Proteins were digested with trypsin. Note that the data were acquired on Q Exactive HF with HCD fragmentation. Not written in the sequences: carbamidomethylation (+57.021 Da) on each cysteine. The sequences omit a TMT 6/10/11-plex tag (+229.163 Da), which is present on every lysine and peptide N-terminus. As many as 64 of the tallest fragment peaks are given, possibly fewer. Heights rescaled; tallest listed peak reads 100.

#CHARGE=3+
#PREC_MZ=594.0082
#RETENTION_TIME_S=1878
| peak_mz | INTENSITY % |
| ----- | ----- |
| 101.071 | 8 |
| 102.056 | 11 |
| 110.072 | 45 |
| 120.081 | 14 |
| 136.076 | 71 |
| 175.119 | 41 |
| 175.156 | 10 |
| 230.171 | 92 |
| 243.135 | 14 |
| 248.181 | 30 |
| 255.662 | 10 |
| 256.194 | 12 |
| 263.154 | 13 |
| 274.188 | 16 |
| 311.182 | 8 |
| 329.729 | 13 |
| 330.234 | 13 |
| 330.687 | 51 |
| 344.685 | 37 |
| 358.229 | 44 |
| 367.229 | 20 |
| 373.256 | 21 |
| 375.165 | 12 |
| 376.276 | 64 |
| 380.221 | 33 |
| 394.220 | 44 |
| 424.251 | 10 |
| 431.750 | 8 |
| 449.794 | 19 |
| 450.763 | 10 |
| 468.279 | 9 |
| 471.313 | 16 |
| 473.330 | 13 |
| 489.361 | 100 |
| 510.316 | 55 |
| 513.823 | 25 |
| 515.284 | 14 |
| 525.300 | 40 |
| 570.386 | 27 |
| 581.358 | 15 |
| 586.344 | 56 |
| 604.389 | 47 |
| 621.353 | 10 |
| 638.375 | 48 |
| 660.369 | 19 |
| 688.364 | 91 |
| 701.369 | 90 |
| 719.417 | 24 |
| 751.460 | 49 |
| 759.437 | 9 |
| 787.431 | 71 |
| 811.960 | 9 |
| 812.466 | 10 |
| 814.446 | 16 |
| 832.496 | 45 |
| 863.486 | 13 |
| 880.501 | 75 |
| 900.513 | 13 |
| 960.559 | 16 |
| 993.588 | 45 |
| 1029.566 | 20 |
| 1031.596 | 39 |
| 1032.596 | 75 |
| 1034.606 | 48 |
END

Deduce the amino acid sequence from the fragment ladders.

Precursor (3+) at m/z 594.0082: neutral mass 1779.003 Da.

Beginning at water plus a proton (19.018), read the y ions from the C-terminus:
y1 175.119: +156.101 = R
y2 274.188: +99.069 = V
y3 373.256: +99.068 = V
y4 510.316: +137.060 = H
y5 638.375: +128.059 = Q
y6 751.460: +113.085 = L/I
y7 880.501: +129.041 = E
y8 993.588: +113.087 = L/I
Going from the last y ion to the whole peptide (MH+): 786.42 = residues not identified by this step

b ions: N-terminus first, starting mass one proton (1.007):
b1 367.229: +366.222 = H with the terminal +229.16
b2 468.279: +101.050 = T
b3 525.300: +57.021 = G
b4 688.364: +163.064 = Y
b5 787.431: +99.067 = V
b6 900.513: +113.082 = L/I
b7 1029.566: +129.053 = E

The peptide matched here is HTGYVIELQHVVR; its mass is calculated as 1778.999 Da. Telling L from I takes more than these masses.

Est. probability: 0.99
Fragment matches: Q immonium = 101.071, E immonium = 102.056, H immonium = 110.072, Y immonium = 136.076, y1+ = 175.119, whole tag = 230.171, int IE = 243.135, y4++ = 255.662, b3++ = 263.154, y2+ = 274.188, b4++ = 344.685, b1+ = 367.229, y3+ = 373.256, b5++ = 394.220, y7-H2O++ = 431.750, b6++ = 450.763, b2+ = 468.279, y4+ = 510.316, b7++ = 515.284, b3+ = 525.300, y5-NH3+ = 621.353, y5+ = 638.375, a4+ = 660.369, b4+ = 688.364, y6+ = 751.460, a5+ = 759.437, b5+ = 787.431, y7+ = 880.501, b6+ = 900.513, y8+ = 993.588, b7+ = 1029.566